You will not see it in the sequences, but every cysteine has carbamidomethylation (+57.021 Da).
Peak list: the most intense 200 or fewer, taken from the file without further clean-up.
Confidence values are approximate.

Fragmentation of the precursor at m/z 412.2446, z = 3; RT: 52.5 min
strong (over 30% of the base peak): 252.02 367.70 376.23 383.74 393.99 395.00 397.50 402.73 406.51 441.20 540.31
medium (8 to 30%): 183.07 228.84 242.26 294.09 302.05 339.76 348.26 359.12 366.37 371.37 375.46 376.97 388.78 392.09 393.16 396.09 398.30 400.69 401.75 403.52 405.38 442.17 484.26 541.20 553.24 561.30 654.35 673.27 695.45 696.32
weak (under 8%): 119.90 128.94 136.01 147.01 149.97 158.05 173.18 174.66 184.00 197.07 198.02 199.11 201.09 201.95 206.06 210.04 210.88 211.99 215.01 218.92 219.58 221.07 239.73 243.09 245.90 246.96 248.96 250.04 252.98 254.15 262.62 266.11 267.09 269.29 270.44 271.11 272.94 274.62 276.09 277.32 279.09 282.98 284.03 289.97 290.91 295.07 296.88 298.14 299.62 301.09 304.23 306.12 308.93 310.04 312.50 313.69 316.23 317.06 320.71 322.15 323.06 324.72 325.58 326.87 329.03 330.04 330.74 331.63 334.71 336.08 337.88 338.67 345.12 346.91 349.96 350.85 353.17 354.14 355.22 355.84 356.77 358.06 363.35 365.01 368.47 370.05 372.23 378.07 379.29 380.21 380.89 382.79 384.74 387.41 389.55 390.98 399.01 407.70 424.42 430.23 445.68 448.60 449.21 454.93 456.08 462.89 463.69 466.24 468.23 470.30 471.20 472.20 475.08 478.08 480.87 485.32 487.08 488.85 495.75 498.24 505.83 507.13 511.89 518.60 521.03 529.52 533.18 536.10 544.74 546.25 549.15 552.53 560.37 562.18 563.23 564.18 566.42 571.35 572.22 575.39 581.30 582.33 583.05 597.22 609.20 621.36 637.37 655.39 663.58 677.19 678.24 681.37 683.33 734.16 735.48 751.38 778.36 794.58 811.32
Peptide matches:
1. LKEIPNVFFK (99%)
Mods: none; Calculated mass: 1233.7121 Da; Precursor mass error: -0.1 ppm; Share of listed intensity explained: 28%; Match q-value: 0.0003; Observed mass: 1233.712 Da
Fragment ions: 294.09 is y(2); 441.20 is y(3); 540.31 is y(4); 654.35 is y(5); 376.23 is y(6)²⁺; 561.30 is y(9)²⁺; 242.26 is b(2); 484.26 is b(4); 581.30 is b(5); 695.45 is b(6); 348.26 is b(6)²⁺; 397.50 is b(7)²⁺; 388.78 is b(7)-H2O²⁺; 406.51 is precursor-H2O³⁺; 442.17 is y(3) 13C; 485.32 is b(4) 13C; 541.20 is y(4) 13C; 696.32 is b(6) 13C

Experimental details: Protein digestion was performed with trypsin. The data were collected using CID fragmentation. Low-resolution MS/MS; allow 0.5 m/z on fragment masses.